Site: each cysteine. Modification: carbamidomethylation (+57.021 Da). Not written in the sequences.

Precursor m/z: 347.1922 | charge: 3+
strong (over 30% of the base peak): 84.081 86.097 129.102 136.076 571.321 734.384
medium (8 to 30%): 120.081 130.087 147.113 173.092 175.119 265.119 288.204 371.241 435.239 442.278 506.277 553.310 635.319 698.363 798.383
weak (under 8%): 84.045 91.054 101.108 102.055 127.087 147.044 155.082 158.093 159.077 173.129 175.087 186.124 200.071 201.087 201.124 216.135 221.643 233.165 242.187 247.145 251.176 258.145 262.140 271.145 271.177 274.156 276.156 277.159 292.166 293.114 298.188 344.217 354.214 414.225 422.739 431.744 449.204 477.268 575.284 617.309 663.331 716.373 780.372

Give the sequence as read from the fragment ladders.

The neutral mass calculated from the precursor m/z 347.1922 and charge 3+ is 1038.555 Da.

y series read C-terminus first; origin at water plus a proton (19.018):
y1 175.119: +156.101 = R
y2 288.204: +113.085 = L/I
y3 435.239: +147.035 = M(+15.99)
y4 506.277: +71.038 = A
y5 635.319: +129.042 = E
y6 798.383: +163.064 = Y
MH+ - last y ion: 241.18 = a gap that may be K + L/I (this step gives no order)

Sequence with mass gaps: {241.18}YEAM[Oxidation]LR. Each L may be isoleucine.

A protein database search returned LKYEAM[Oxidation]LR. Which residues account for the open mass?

241.18 Da is LK, whose residues add up to 241.179.
Whole peptide: calculated 1038.553 Da, measured 1038.555.

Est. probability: 99%
Peak labels: {"y1": 175.119, "y2": 288.204, "y3": 435.239, "y4": 506.277, "y5": 635.319, "y6": 798.383, "b2": 242.187, "y1-NH3": 158.093, "y2-NH3": 271.177, "y3-CH4SO": 371.241, "y4-CH4SO": 442.278, "y5-CH4SO": 571.321, "y5-H2O": 617.309, "y6-CH4SO": 734.384, "y6-H2O": 780.372, "immonium E-H2O": 84.045, "immonium K-NH3": 84.081, "immonium L/I": 86.097, "immonium K": 101.108, "immonium E": 102.055, "immonium Y": 136.076}